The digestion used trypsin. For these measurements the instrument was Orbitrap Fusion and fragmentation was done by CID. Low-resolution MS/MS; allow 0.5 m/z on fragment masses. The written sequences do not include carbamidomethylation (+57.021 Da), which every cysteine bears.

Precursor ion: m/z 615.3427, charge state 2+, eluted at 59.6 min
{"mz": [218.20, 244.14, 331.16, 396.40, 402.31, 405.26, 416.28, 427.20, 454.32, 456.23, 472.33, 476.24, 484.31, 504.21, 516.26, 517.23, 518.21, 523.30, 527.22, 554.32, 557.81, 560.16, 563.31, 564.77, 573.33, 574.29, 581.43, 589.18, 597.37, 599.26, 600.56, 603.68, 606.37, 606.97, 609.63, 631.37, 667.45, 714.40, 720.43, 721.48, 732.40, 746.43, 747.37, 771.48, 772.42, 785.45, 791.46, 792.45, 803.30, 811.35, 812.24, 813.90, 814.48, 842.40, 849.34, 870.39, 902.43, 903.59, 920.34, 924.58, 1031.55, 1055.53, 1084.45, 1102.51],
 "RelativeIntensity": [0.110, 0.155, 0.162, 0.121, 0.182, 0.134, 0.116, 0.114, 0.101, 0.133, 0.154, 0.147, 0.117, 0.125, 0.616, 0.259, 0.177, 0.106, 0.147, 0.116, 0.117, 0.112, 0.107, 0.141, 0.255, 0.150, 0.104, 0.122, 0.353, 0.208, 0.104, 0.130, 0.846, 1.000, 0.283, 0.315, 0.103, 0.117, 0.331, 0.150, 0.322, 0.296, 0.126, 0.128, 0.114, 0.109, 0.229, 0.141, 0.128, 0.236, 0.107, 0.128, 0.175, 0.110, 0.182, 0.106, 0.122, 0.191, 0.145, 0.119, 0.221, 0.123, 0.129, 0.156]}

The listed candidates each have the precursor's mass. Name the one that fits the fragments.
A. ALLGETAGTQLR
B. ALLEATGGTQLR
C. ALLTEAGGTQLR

It's B: ALLEATGGTQLR. b and y ions with a match: 8 for A, 12 for B and 8 for C.

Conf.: 99%
Ion assignments:
402.31 → y8^2
416.28 → y3
427.20 → b4
523.30 → y10^2
574.29 → y5
599.26 → b6
606.37 → precursor-H2O^2
631.37 → y6
714.40 → y7-H2O
732.40 → y7
785.45 → y8-H2O
803.30 → y8
814.48 → b9
1055.53 → b11